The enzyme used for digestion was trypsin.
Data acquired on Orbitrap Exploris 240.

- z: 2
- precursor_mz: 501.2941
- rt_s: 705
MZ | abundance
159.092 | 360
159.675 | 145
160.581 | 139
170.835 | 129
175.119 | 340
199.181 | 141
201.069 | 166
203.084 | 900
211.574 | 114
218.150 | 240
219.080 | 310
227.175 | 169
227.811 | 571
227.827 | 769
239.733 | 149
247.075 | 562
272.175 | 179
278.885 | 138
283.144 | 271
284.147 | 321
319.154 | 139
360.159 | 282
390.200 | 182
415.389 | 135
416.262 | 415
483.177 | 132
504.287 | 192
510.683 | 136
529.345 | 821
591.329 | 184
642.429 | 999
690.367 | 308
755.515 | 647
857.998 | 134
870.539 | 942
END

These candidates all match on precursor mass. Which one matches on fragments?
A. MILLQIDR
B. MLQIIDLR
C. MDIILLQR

Option C: MDIILLQR. Matches (b and y ions) = 2 for A, 2 for B and 8 for C.

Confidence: 0.99
Identified fragments:
175.119,y1
416.262,y3
529.345,y4
642.429,y5
755.515,y6
870.539,y7
247.075,b2
360.159,b3
219.080,a2
199.181,II-CO internal
227.175,II internal